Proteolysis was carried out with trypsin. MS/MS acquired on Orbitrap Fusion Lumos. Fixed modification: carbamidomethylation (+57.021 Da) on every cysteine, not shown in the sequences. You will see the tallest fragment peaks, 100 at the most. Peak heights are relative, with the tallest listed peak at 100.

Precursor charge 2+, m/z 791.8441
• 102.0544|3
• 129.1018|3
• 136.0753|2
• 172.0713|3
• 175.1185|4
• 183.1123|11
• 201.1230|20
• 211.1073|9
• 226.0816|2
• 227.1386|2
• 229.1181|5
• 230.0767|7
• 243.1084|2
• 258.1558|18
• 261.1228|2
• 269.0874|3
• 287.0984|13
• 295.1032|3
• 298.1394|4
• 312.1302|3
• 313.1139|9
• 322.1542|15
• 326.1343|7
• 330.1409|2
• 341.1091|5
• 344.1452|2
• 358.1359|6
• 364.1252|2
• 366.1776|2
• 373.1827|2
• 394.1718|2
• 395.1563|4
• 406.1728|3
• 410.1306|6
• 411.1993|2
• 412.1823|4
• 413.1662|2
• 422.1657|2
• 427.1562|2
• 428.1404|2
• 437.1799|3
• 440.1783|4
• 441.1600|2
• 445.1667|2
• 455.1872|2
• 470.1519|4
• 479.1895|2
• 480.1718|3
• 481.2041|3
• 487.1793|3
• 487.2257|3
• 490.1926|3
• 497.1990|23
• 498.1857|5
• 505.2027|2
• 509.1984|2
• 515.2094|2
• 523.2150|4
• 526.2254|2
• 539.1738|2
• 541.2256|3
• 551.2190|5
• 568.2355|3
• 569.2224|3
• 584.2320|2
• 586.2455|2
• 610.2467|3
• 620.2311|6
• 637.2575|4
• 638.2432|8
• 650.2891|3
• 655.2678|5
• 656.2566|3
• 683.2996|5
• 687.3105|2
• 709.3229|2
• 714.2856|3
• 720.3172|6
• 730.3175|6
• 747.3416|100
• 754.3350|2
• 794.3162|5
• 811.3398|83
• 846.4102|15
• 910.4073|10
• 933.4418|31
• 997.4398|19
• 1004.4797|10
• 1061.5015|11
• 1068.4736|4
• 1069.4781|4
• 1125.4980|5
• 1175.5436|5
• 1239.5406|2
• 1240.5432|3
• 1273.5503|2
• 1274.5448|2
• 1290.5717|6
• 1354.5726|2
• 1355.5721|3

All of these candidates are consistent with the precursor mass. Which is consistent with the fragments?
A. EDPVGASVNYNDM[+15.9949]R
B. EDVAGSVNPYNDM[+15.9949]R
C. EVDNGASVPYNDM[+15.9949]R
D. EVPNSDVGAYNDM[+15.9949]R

C: EVDNGASVPYNDM[+15.9949]R. Counting the matched b and y ions gives 5 for A, 8 for B, 16 for C and 7 for D.

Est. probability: 0.99
Assigned peaks: 102.05: a1, 136.08: immonium Y, 175.12: y1, 201.12: a2, 211.11: b2-18, 229.12: b2, 243.11: int. NGA, 258.16: y2-64, 287.10: int. DNG, 322.15: y2, 326.13: b3-18, 330.14: int. NGAS, 344.15: b3, 358.14: int. DNGA, 373.18: y3-64, 437.18: y3, 440.18: b4-18, 441.16: b4-17, 487.23: y4-64, 490.19: int. PYND, 497.20: b5-18, 498.19: b5-17, 515.21: b5, 526.23: y9-17^2+, 551.22: y4, 568.24: b6-18, 569.22: b6-17, 586.25: b6, 650.29: y5-64, 655.27: b7-18, 656.26: b7-17, 714.29: y5, 747.34: y6-64, 754.34: b8-18, 794.32: y6-17, 811.34: y6, 846.41: y7-64, 910.41: y7, 933.44: y8-64, 997.44: y8, 1004.48: y9-64, 1061.50: y10-64, 1068.47: y9, 1069.48: y9 M+1, 1125.50: y10, 1175.54: y11-64, 1239.54: y11, 1240.54: y11 M+1, 1290.57: y12-64, 1354.57: y12, 1355.57: y12 M+1